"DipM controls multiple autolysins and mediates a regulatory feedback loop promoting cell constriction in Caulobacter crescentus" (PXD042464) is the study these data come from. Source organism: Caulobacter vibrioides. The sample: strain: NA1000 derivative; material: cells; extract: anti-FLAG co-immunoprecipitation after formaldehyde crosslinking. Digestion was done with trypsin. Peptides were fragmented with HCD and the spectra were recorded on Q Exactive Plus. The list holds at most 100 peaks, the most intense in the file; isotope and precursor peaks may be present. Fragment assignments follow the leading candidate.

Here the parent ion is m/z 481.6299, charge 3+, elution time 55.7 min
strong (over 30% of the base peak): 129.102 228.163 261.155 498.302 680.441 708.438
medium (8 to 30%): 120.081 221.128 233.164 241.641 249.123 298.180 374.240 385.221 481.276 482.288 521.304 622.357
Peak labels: y2 +NK 261.155, y3 +I 374.240, y4 +F 521.304, y5 +T 622.357, b3 +LRD 385.221, b4 +I 498.302, b5++ +P 298.180, b6 +I 708.438, y1-H2O 129.102, a6 680.441, int. TF-CO 221.128, int. TF 249.123, imm F 120.081
ID: LRDIPIITFINK
Assignment confidence: 99%
Formula: C68H115N17O17; Precursor error: +1.5 ppm; Bonds covered: 8 of 11; Protein match: Peptide chain release factor 3 (prfC, A0A0H3C769); Location: 131-142; Protein's organism: Caulobacter vibrioides; Observed mass: 1441.868 Da; Order taken from the database: L1-D3, N11-K12